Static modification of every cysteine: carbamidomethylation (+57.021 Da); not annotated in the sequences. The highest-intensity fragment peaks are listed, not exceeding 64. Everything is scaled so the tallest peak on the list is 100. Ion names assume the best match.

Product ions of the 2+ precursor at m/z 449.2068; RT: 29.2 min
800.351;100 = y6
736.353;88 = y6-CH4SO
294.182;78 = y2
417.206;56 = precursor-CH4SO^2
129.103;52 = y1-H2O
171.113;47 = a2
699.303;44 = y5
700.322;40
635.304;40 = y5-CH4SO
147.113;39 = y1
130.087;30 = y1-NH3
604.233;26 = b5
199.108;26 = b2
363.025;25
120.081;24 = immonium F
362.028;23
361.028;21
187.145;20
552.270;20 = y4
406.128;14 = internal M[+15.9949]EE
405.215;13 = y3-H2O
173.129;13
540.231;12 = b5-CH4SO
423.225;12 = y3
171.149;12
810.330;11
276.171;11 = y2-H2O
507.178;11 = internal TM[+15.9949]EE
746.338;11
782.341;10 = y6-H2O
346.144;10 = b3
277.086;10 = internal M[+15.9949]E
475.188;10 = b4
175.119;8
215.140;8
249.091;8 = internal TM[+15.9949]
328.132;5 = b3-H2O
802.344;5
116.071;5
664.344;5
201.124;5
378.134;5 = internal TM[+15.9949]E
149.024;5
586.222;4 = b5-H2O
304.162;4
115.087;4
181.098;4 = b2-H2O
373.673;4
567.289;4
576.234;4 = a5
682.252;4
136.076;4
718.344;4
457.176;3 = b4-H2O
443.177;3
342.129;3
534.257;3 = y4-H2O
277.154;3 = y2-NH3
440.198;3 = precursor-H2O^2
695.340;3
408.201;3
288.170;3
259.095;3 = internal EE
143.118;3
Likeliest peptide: PTM[+15.9949]EEFK
Estimated confidence: confident
Other possibilities: none
Modifications: oxidation on M3
Theoretical neutral mass: 896.3950 Da
Error: +4.5 ppm
Intensity explained: 76%
Taxon: Homo sapiens
Precursor neutral mass: 896.399 Da

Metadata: The sample is from Homo sapiens. Protease: trypsin. The method of fragmentation was HCD.